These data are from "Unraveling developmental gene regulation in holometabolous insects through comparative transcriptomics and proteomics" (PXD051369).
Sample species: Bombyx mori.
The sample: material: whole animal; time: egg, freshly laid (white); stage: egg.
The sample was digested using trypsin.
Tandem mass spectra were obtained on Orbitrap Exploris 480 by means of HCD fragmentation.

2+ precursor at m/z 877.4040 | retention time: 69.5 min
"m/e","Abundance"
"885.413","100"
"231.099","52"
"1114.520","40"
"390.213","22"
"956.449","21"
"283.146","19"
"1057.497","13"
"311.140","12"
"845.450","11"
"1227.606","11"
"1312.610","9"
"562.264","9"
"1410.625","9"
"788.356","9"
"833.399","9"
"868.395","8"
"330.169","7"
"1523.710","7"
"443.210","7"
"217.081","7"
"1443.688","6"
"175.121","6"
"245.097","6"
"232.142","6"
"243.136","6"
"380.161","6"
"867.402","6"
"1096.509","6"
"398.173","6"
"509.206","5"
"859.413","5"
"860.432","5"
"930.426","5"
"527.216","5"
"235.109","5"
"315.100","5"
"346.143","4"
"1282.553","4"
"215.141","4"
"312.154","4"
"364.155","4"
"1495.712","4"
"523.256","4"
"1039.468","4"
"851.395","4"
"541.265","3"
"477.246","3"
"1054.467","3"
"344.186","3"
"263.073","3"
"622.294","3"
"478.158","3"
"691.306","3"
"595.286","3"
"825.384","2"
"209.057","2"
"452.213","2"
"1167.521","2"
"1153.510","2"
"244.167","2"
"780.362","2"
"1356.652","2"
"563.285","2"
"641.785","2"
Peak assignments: 175.12 -> y(1) | 390.21 -> y(4) | 562.26 -> y(6) | 691.31 -> y(7) | 788.36 -> y(8) | 885.41 -> y(9) | 443.21 -> y(9)^2 | 956.45 -> y(10) | 1057.50 -> y(11) | 1114.52 -> y(12) | 1227.61 -> y(13) | 1356.65 -> y(14) | 1443.69 -> y(15) | 311.14 -> b(2) | 398.17 -> b(3) | 527.22 -> b(4) | 867.40 -> y(9)-H2O | 1096.51 -> y(12)-H2O | 380.16 -> b(3)-H2O | 509.21 -> b(4)-H2O | 622.29 -> b(5)-H2O | 780.36 -> b(7)-H2O | 851.40 -> b(8)-H2O | 283.15 -> a(2) | 215.14 -> int EL-CO | 217.08 -> int SE | 235.11 -> int FS | 243.14 -> int EL | 330.17 -> int SEL | 346.14 -> int FSE-H2O | 364.16 -> int FSE
Match: YFSELGTAPPEGN(deam)GASR
Probability correct: 0.90
Molecular formula: C76H112N20O28
Cleavages seen: 12 of 16
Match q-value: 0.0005
Order not fixed by the main ion series: Y1-F2, G12-N13, G14-S16